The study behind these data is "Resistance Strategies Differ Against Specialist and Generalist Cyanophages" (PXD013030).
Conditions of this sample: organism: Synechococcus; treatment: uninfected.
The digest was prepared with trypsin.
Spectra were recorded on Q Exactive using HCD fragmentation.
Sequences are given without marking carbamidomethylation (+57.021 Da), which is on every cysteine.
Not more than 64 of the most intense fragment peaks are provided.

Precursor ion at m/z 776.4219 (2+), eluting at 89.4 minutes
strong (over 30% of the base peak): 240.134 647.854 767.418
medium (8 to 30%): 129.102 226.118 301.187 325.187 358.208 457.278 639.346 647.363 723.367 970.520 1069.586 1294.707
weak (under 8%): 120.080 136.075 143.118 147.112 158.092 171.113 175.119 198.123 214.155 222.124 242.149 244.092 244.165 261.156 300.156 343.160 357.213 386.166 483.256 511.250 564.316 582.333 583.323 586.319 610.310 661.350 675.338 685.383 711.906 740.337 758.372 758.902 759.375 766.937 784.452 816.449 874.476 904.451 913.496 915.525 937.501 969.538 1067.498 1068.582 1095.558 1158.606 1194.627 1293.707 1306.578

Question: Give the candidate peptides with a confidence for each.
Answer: EKPQVGEVVQ(deam)VGPGK
Reliability: firm, 99%

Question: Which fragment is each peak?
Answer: y1-H2O at 129.102 | y1 at 147.112 | internal PQ-CO at 198.123 | internal PQ at 226.118 | b2-H2O at 240.134 | y3 at 301.187 | internal PQV at 325.187 | y4 at 358.208 | y5 at 457.278 | b4 at 483.256 | internal PQVGE at 511.250 | b5-H2O at 564.316 | b5 at 582.333 | y6 at 586.319 | b6 at 639.346 | y13++ at 647.854 | y7 at 685.383 | y14++ at 711.906 | parent-H2O++ at 767.418 | y8 at 784.452 | y9 at 913.496 | y10 at 970.520 | y11 at 1069.586 | b10 at 1095.558 | b11 at 1194.627 | y13 at 1294.707

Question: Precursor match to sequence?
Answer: Calculation gives m/z 776.4225, hence an error of -0.8 ppm.